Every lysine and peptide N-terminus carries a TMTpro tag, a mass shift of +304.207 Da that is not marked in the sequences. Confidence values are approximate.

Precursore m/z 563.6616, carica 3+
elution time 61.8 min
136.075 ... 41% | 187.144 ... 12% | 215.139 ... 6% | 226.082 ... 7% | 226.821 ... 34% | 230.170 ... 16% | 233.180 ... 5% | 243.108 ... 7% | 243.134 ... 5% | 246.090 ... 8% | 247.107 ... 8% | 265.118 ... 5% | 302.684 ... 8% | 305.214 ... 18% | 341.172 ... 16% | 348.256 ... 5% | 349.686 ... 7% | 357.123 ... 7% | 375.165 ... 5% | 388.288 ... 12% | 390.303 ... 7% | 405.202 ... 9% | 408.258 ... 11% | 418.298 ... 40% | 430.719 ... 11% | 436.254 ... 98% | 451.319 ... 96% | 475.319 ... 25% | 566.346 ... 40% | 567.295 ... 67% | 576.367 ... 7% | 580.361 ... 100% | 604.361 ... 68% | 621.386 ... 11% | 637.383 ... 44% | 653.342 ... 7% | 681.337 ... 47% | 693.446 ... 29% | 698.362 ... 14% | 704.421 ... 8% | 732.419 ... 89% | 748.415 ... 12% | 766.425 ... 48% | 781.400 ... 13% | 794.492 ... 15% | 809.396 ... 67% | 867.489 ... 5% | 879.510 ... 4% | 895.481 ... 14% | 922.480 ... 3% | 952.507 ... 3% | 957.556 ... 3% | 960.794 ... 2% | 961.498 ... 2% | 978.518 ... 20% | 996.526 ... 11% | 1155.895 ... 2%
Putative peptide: IGEQYTIEK
Match confidence: 0.99
PTMs: only the fixed ones
Formula: C64[13C]14H127N13[15N]4O23
Theoretical neutral mass: 1687.9642 Da
Precursor mass error: -0.7 ppm
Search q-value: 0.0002
Stretches of unproven order: none
What each peak is: 136.075 is Imm-Y, 187.144 is int. TI-CO, 215.139 is int. TI, 243.134 is int. IE, 247.107 is int. YT-H2O, 265.118 is int. YT, 305.214 is cleaved tag, 390.303 is a1, 418.298 is b1, 451.319 is y1, 475.319 is b2, 576.367 is a3, 580.361 is y2, 604.361 is b3, 693.446 is y3, 704.421 is a4, 732.419 is b4, 794.492 is y4, 867.489 is a5, 895.481 is b5, 957.556 is y5, 978.518 is b6-H2O, 996.526 is b6
Probably co-isolated: MMNQIEADK, 3+, precursor 563.30. Ions: 566.346 is y2, 567.295 is b2, 637.383 is y3, 681.337 is b3, 766.425 is y4, 809.396 is b4, 879.510 is y5, 922.480 is b5

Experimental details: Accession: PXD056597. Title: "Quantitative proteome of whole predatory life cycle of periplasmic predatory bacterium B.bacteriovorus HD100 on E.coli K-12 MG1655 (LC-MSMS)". Species of origin: Bdellovibrio bacteriovorus HD100. Conditions of this sample: strain: HD100 and K-12 MG1655; material: cell pellet; genotype: wild type; medium: Ca/HEPES buffer. The protein sample was treated with trypsin for digestion. Instrument | Orbitrap Fusion Lumos.